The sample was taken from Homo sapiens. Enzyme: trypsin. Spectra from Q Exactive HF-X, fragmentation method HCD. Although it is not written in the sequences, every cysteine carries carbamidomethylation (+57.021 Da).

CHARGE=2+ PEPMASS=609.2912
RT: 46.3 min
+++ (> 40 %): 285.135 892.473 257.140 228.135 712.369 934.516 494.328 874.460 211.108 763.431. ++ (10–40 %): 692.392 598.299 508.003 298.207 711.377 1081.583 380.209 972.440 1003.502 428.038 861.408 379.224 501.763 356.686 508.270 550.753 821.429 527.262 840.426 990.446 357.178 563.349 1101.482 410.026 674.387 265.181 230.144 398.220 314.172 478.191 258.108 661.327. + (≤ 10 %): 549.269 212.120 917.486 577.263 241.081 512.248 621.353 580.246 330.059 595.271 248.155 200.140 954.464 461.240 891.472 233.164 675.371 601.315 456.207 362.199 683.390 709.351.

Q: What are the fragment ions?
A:
298.207: y2 +FK(+4)
494.328: y4 +PV
661.327: y5 +S(ph)
861.408: y7 +AE
990.446: y8 +E
228.135: b2 +VQ
357.178: b3 +E
563.349: y5-H3PO4
692.392: y6-H3PO4
763.431: y7-H3PO4
892.473: y8-H3PO4
972.440: y8-H2O
1101.482: y9-NH3
550.753: y9-H2O++
211.108: b2-NH3
200.140: a2

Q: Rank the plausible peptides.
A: VQEAES(ph)PVFK(+4)
Probability correct: 99%
Alternative assignments: nothing close

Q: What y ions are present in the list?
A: y2, y4, y5, y7 and y8.